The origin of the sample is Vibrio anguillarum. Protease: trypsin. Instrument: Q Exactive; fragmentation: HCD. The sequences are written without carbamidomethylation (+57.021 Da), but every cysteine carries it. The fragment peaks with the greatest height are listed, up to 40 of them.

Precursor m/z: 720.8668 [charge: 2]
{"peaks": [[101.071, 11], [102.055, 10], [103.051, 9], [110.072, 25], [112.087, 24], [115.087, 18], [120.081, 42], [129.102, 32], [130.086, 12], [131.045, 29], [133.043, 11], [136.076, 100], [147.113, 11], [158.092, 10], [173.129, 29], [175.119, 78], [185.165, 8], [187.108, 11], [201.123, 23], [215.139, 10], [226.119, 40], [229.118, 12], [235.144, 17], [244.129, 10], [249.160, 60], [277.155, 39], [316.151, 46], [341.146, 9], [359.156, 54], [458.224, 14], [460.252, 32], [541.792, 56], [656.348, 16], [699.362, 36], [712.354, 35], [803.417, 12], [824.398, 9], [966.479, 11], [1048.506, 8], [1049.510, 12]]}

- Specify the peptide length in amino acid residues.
  Residue count: 12.

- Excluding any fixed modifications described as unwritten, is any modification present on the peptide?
  Yes, specifically carbamylation on the N-terminus.

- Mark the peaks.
  y1 +R at 175.12 | y4 +PTS at 460.25 | y9^2+ at 541.79 | b1 +(carb)-S at 131.05 | b2 +L at 244.13 | b3 +D at 359.16 | b4 +V at 458.22 | y1-NH3 at 158.09 | y6-NH3 at 656.35 | y7-NH3 at 803.42 | y8-NH3 at 966.48 | b2-H2O at 226.12 | b3-H2O at 341.15 | a1 at 103.05 | precursor-NH3^2+ at 712.35 | internal LD-CO at 201.12 | internal LD at 229.12 | imm(R-NH3) at 112.09 | imm(F) at 120.08 | imm(Y) at 136.08

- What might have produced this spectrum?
  (carb)-SLDVYFGRPTSR (prob. 0.90)

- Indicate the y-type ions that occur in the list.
  y1, y4 and y9.